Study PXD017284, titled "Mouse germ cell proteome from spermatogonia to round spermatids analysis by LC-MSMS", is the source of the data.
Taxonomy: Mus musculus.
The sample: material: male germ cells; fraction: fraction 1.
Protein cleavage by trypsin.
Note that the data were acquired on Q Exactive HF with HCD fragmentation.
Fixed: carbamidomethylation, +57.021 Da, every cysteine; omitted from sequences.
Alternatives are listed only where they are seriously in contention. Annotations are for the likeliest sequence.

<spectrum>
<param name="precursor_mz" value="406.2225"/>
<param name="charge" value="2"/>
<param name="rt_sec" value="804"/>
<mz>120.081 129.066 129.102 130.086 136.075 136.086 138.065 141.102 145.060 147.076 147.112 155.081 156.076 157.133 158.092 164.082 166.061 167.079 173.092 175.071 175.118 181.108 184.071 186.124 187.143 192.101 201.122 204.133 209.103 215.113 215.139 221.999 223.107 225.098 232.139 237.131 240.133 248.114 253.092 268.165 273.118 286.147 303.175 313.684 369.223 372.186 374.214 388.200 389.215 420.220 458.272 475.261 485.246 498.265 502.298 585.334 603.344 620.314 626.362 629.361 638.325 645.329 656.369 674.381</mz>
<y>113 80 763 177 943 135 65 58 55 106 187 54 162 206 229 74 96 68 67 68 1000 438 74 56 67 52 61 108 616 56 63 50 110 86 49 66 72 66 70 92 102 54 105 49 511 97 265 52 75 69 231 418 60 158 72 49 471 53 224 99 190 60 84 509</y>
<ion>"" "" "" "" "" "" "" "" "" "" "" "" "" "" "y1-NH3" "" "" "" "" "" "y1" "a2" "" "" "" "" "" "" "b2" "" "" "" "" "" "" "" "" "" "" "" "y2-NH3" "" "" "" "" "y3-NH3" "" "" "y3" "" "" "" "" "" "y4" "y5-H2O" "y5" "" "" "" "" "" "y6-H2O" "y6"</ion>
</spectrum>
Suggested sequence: HATIVDR
Confidence: 99%
Other contenders: none
Modifications: none
Calculated monoisotopic mass: 810.4348 Da
Error: -5.4 ppm
Share of listed intensity explained: 34%
Bonds covered: 5 of 6
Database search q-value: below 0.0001
Order not fixed by the main ion series: V5-D6